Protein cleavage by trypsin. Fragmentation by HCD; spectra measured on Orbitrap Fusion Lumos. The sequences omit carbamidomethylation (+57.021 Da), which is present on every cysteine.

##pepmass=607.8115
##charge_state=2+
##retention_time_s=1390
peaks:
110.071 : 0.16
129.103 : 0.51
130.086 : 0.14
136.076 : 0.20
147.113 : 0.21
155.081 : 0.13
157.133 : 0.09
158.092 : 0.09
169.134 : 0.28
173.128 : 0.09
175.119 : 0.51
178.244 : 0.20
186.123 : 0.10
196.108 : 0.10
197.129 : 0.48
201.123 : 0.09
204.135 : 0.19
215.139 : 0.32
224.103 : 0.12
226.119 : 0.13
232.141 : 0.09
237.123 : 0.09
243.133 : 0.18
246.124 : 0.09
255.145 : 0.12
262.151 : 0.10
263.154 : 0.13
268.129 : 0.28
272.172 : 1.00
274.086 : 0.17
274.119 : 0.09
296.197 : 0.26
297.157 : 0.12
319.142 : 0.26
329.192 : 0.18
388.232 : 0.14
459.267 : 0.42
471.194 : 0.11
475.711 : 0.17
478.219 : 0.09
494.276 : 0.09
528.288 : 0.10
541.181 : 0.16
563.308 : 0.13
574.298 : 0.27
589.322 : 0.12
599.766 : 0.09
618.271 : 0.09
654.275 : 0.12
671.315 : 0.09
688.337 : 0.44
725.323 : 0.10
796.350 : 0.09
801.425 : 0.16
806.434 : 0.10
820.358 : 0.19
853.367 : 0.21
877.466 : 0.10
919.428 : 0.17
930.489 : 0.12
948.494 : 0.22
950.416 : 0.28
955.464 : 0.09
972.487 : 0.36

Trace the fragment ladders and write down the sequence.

For the precursor at m/z 607.8115 in charge state 2+, the neutral mass is 1213.608 Da.

y ladder, read from the C-terminal end, beginning with water plus a proton (19.018):
y1 175.119: +156.101 = R
y? 388.232: +213.113 = a gap that may be G + R, or N + V (this step gives no order)
y? 459.267: +71.035 = A
y? 574.298: +115.031 = D
y? 688.337: +114.039 = N
y? 801.425: +113.088 = L/I
y? 972.487: +171.062 = a gap that may be G + N (this step gives no order)
Difference between MH+ and the last y ion: 242.13 = a gap that may be E + L/I, or K + N (this step gives no order)

Reading, N- to C-terminus: [gap 242.13][gap 171.062]LNDA[gap 213.113]R (unresolved stretches are given as masses). Each L may be isoleucine.

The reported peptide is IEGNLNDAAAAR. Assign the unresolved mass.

Gap 242.13 -> IE (242.127)
Gap 171.062 -> GN (171.064)
Gap 213.113 -> AAA (213.111)
Total: 1213.605 Da calculated, 1213.608 Da from the precursor.

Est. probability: 99%
Assigned peaks:
| m/z | ion |
|---|---|
| 175.119 | y1 +R |
| 388.232 | y4 +AAA |
| 459.267 | y5 +A |
| 574.298 | y6 +D |
| 688.337 | y7 +N |
| 801.425 | y8 +L |
| 972.487 | y10 +GN |
| 243.133 | b2 +IE |
| 158.092 | y1-NH3 |
| 671.315 | y7-NH3 |
| 955.464 | y10-NH3 |
| 215.139 | a2 |